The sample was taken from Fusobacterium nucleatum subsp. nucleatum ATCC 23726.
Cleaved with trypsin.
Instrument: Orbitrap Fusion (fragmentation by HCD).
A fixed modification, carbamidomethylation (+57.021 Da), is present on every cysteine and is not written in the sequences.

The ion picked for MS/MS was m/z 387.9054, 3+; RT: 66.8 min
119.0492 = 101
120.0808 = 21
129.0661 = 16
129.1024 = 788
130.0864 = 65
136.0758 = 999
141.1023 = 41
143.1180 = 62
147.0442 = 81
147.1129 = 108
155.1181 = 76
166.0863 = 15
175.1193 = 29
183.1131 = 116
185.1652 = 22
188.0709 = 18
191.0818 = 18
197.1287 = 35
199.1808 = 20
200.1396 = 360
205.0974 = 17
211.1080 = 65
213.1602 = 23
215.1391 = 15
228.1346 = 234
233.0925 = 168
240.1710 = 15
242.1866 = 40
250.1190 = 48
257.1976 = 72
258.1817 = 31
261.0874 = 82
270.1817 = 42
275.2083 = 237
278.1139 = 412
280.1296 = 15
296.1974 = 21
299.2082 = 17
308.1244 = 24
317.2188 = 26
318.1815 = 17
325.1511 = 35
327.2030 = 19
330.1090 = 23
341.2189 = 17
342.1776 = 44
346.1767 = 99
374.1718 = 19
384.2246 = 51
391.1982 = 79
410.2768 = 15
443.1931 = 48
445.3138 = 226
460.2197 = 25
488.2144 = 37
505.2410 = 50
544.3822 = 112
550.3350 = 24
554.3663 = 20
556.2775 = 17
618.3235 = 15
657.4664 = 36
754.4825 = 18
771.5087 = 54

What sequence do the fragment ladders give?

Converting the precursor at m/z 387.9054 (3+) to neutral mass gives 1160.694 Da.

With water plus a proton (19.018) as the starting point, the y ladder from the C-terminus reads:
y1 147.1129: +128.0951 = K
y2 275.2083: +128.0954 = K
y4 445.3138: +170.1055 = a gap consistent with A + V, or G + L/I
y5 544.3822: +99.0684 = V
y6 657.4664: +113.0842 = L/I
y7 771.5087: +114.0423 = N
Gap from the last y ion to MH+: 390.19 = unidentified residues

The b-ion series, read from the N-terminus, with a start of 1.007 (one proton):
b2 278.1139: +277.1066 = a gap consistent with N + Y
b3 391.1982: +113.0843 = L/I
b4 505.2410: +114.0428 = N
b5 618.3235: +113.0825 = L/I

These singly charged ions give only part of the sequence: [277.1066 Da]LNLV[170.1055 Da]KK. L is written for L/I.

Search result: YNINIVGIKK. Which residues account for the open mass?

YN accounts for the 277.1066 gap (calc. 277.106).
GI accounts for the 170.1055 gap (calc. 170.106).
The peptide's calculated mass is 1160.692 Da.

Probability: 0.99
Peaks accounted for:
m/z 136.0758: immonium Y
m/z 129.1024: y_1-H2O
m/z 278.1139: b_2
m/z 200.1396: NI-CO internal
m/z 275.2083: y_2
m/z 228.1346: NI internal
m/z 445.3138: y_4
m/z 544.3822: y_5
m/z 147.1129: y_1
m/z 261.0874: b_2-NH3
m/z 391.1982: b_3
m/z 257.1976: y_2-H2O
m/z 130.0864: y_1-NH3
m/z 771.5087: y_7
m/z 384.2246: NIVG internal
m/z 505.2410: b_4
m/z 250.1190: a_2
m/z 342.1776: NIN internal
m/z 270.1817: IVG internal
m/z 242.1866: IK internal
m/z 488.2144: b_4-NH3
m/z 657.4664: y_6
m/z 258.1817: y_2-NH3
m/z 213.1602: IV internal
m/z 185.1652: IV-CO internal
m/z 374.1718: b_3-NH3
m/z 327.2030: NIV internal
m/z 754.4825: y_7-NH3
m/z 299.2082: GIK internal
m/z 341.2189: INI internal
m/z 618.3235: b_5